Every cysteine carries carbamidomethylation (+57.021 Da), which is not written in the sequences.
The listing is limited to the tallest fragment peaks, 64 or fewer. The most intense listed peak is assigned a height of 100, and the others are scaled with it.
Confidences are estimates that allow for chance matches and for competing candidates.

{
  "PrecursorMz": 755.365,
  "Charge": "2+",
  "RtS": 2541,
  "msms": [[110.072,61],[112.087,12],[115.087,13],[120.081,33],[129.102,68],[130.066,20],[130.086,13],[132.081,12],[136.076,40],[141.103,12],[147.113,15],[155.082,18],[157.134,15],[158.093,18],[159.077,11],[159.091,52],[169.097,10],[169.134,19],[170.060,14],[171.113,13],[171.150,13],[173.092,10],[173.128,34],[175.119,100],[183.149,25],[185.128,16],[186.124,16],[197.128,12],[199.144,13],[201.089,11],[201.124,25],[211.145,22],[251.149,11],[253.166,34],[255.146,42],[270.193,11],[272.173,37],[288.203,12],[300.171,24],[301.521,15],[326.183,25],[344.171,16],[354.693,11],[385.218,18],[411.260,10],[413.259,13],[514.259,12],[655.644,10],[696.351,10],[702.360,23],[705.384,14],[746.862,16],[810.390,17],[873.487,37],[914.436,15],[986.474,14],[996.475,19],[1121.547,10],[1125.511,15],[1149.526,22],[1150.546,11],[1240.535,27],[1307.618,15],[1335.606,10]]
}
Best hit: LRDEWNTAYWR
Probability: 99%
PTMs: none
Formula: C69H96N20O19
Monoisotopic mass: 1508.7161 Da
Explained intensity: 36%
Protein match: Integral membrane protein (OGH68_11785, A0ABY6I791)
Location: 528-538
Organism: Streptomyces peucetius
Neutral mass: 1508.715 Da
Residues the ladder does not order: L1-R2, T7-A8
Labelled peaks: y1+ at 175.119 | y5+ at 696.351 | y6+ at 810.390 | y7+ at 996.475 | y8+ at 1125.511 | y9+ at 1240.535 | b2+ at 270.193 | b3+ at 385.218 | b4+ at 514.259 | b8+ at 986.474 | b9+ at 1149.526 | b10+ at 1335.606 | y1-NH3+ at 158.093 | y2-NH3+ at 344.171 | b2-NH3+ at 253.166 | a10+ at 1307.618 | precursor-NH3++ at 746.862 | immonium R-NH3 at 112.087 | immonium Y at 136.076 | immonium W at 159.091

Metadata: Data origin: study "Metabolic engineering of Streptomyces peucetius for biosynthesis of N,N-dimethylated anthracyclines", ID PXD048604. Species sampled: Streptomyces peucetius subsp. caesius. Digested with trypsin. MS/MS on Q Exactive HF, fragmentation by HCD.